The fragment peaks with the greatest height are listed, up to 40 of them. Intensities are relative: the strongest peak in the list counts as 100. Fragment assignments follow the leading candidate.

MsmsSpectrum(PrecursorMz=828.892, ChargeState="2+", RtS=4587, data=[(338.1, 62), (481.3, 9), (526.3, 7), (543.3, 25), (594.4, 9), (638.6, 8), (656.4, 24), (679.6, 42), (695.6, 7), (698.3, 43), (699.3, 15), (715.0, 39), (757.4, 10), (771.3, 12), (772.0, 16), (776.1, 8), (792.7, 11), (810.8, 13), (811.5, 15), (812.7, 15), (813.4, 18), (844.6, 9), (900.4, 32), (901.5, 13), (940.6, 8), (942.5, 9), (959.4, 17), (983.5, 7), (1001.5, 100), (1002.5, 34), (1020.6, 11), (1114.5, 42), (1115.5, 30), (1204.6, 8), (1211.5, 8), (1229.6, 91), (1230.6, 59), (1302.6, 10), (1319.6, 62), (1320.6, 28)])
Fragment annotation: 338.1 [y2], 526.3 [b5-NH3], 543.3 [b5], 656.4 [b6], 679.6 [y12 2+], 698.3 [y6], 699.3 [y6 isotope], 715.0 [y13 2+], 757.4 [b7], 771.3 [y14 2+], 813.4 [y7], 844.6 [b8], 900.4 [y8], 901.5 [y8 isotope], 942.5 [b9-NH3], 959.4 [b9], 983.5 [y9-H2O], 1001.5 [y9], 1002.5 [y9 isotope], 1114.5 [y10], 1115.5 [y10 isotope], 1204.6 [b12], 1211.5 [y11-H2O], 1229.6 [y11], 1230.6 [y11 isotope], 1302.6 [b13-NH3], 1319.6 [b13], 1320.6 [b13 isotope]
Putative peptide: DLAKDITSDTSGDYR
Posterior probability: 99%
Formula: C68H109N19O29 | Calculated mass: 1655.7639 Da | Matched intensity: 87% | Bonds covered: 11 of 14 | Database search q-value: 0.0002 | Residues the ladder does not order: T10-G12, Y14-R15

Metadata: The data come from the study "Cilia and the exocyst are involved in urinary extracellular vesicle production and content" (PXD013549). Source organism: Canis lupus familiaris. EVs from conditioned medium isolated by differential ultracentrifugation (143,000 x g); reduced, alkylated, trypsin-digested with deoxycholate, Strata-X cleanup; nano-LC C18 5–50% acetonitrile gradient on Orbitrap Elite. Sample conditions: strain: MDCK; material: extracellular vesicles from conditioned medium; medium: MEM with 5% exosome-depleted FBS; extract: ultracentrifugation pellet, tryptic digest. The digest was prepared with trypsin. MS used: LTQ Orbitrap Elite. Fragment masses are of low resolution, good to about 0.5 m/z.